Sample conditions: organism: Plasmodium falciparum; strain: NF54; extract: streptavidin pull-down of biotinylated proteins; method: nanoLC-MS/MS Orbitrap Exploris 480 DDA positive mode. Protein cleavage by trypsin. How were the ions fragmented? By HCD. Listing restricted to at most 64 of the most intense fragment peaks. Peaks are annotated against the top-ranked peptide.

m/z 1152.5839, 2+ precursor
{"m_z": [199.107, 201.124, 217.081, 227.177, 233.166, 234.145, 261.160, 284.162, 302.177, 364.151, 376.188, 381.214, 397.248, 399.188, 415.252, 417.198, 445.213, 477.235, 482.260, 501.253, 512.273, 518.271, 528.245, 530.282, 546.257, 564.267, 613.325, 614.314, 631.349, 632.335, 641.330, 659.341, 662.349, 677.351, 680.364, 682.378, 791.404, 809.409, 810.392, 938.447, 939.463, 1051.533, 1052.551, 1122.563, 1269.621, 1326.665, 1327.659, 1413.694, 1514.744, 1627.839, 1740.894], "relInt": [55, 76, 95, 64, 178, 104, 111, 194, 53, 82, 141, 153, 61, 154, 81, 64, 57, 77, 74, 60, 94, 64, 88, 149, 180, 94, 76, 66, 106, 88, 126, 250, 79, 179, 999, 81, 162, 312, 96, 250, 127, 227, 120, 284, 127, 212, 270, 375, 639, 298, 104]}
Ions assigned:
234.145 → y(2) +SK
381.214 → y(3) +F
482.260 → y(4) +T
680.364 → y(6) +PT
809.409 → y(7) +E
938.447 → y(8) +E
1051.533 → y(9) +L
1122.563 → y(10) +A
1326.665 → y(12) +GF
1413.694 → y(13) +S
1514.744 → y(14) +T
1627.839 → y(15) +L
1740.894 → y(16) +L
261.160 → b(2) +LF
376.188 → b(3) +D
477.235 → b(4) +T
564.267 → b(5) +S
677.351 → b(6) +L
662.349 → y(6)-H2O
791.404 → y(7)-H2O
546.257 → b(5)-H2O
659.341 → b(6)-H2O
233.166 → a(2)
199.107 → PT internal
201.124 → SL internal
217.081 → DT internal
227.177 → LL internal
364.151 → FDT internal
417.198 → DTSL internal
1327.659 → y(12) iso1
Proposed sequence: LFDTSLLTSGFALEEPTTFSK (prob. 0.99)
Calculated monoisotopic mass: 2303.1573 Da | Precursor error: -1.8 ppm | Matched intensity: 75% | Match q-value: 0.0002 | Observed mass: 2303.153 Da | Specificity: one end was not made by the enzyme | Residues whose order the peaks leave open: L1-F2, G10-F11, P16-T17, S20-K21